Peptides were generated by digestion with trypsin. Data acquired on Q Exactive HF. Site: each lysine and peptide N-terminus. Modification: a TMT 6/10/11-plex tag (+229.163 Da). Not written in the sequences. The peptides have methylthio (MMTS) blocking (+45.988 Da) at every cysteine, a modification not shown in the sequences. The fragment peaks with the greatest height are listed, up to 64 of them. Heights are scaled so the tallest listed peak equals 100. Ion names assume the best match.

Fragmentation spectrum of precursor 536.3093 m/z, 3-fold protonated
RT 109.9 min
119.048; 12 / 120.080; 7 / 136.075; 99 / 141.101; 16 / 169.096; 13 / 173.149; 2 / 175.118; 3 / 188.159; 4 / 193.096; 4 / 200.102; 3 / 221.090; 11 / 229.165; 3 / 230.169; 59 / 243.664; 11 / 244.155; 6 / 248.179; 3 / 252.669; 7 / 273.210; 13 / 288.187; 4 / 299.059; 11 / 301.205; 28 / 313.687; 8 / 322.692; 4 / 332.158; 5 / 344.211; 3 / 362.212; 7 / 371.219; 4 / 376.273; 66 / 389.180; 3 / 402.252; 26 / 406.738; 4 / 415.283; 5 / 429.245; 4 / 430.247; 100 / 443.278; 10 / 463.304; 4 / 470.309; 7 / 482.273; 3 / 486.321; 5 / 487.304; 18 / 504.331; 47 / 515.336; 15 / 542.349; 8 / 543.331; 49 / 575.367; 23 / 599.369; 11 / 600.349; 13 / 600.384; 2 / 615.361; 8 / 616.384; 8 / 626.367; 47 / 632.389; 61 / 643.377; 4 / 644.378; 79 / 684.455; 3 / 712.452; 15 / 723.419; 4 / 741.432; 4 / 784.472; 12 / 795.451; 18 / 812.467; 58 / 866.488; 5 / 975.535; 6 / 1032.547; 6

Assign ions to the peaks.
y1 (376.273) | y2 (504.331) | y2++ (252.669) | y3 (575.367) | y3++ (288.187) | y4 (632.389) | y5 (795.451) | y6 (866.488) | y7++ (482.273) | b1 (301.205) | b2 (430.247) | b3 (543.331) | b4 (644.378) | b5 (741.432) | b6 (812.467) | b7 (975.535) | b8 (1032.547) | y2-H2O (486.321) | y2-NH3 (487.304) | y2-NH3++ (244.155) | y4-NH3 (615.361) | b4-H2O (626.367) | b5-H2O (723.419) | a1 (273.210) | a2 (402.252) | a3 (515.336) | a4 (616.384) | a6 (784.472) | internal PA-CO (141.101) | internal PA (169.096) | internal YG-CO (193.096) | internal AQ (200.102) | internal YG (221.090) | internal PAY (332.158) | internal PAYG (389.180) | Imm-Y (136.075) | cleaved tag (230.169)

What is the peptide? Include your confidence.
#1 AEITPAYGAQK 99%

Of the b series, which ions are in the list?
b1, b2, b3, b4, b5, b6, b7 and b8.

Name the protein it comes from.
Growth hormone-inducible transmembrane protein (Ghitm, Q5XIA8, Rattus norvegicus), residues 303 to 313.

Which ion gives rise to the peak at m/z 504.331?
It is y2 at m/z 504.331: the last 2 residues (QK), charge 1+.

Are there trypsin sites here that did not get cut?
Count: 0.